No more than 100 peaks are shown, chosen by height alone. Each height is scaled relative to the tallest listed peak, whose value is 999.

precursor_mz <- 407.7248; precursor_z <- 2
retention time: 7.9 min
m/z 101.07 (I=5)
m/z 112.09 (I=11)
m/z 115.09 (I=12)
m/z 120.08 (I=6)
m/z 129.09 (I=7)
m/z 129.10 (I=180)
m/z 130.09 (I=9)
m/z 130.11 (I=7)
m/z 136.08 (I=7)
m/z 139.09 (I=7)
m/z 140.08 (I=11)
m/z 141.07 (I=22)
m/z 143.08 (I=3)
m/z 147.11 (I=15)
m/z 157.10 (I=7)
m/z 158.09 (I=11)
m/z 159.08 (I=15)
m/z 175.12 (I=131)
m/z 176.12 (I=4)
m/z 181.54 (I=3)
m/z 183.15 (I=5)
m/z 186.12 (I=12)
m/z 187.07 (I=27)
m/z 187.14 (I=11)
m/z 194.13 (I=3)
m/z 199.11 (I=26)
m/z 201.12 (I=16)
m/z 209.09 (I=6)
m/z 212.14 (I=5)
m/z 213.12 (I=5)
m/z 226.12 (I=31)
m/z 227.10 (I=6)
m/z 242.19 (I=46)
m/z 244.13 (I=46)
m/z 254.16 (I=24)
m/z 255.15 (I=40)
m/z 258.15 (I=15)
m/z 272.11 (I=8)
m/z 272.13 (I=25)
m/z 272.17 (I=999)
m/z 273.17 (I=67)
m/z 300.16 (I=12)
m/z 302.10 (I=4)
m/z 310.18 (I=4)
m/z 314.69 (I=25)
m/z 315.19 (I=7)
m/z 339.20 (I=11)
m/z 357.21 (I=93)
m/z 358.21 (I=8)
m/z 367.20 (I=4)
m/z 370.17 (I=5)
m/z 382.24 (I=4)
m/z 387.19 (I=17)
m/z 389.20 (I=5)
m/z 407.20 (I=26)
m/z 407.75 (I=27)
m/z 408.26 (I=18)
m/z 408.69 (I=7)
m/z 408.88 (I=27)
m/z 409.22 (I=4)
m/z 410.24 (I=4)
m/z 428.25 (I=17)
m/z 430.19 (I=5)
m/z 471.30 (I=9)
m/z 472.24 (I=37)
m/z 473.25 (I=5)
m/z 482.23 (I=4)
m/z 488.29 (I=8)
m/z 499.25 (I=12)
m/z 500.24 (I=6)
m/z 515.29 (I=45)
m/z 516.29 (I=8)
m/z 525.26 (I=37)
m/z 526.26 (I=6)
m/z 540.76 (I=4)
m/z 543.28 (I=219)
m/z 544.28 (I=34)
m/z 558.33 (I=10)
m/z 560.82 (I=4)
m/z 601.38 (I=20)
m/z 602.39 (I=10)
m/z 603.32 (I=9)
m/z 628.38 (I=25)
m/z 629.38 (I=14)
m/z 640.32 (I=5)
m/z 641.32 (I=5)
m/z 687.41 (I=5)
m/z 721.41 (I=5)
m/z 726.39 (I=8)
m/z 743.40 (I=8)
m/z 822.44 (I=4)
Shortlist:
1. ADIKDPR [almost certain, 99%]
Modifications: none; Monoisotopic mass: 813.4345 Da; Matched intensity: 74%; Backbone bonds with an ion: 6 of 6; Protein match: ATPase AAA-2 domain protein (Amuc_0059, B2ULB6); Species: Akkermansia muciniphila; Neutral mass: 813.435 Da
Fragment annotation: 272.17: y2, 543.28: b5, 175.12: y1, 357.21: int. DIK, 273.17: y2+i, 244.13: int. KD, 242.19: int. IK, 515.29: y4, 255.15: y2-NH3, 525.26: b5-H2O, 472.24: int. DIKD, 544.28: b5+i, 187.07: b2, 314.69: y5²⁺, 628.38: y5, 254.16: y2-H2O, 428.25: b4, 387.19: y3, 258.15: y4²⁺, 159.08: a2, 629.38: y5+i, 300.16: b3, 112.09: imm. R-NH3, 158.09: y1-NH3, 743.40: y6, 358.21: int. DIK+i, 516.29: y4+i, 315.19: y5²⁺+i, 526.26: b5-H2O+i, 473.25: int. DIKD+i, 370.17: y3-NH3, 410.24: b4-H2O, 176.12: y1+i

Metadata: Organism(s): Akkermansia muciniphila ATCC BAA-835. Conditions of this sample: strain: MucT (ATCC BAA-835); material: cells; medium: basal medium; treatment: vehicle control; time: 12 h. Enzymatic digestion was performed using trypsin. Precursors were fragmented using HCD; instrument: Orbitrap Exploris 480.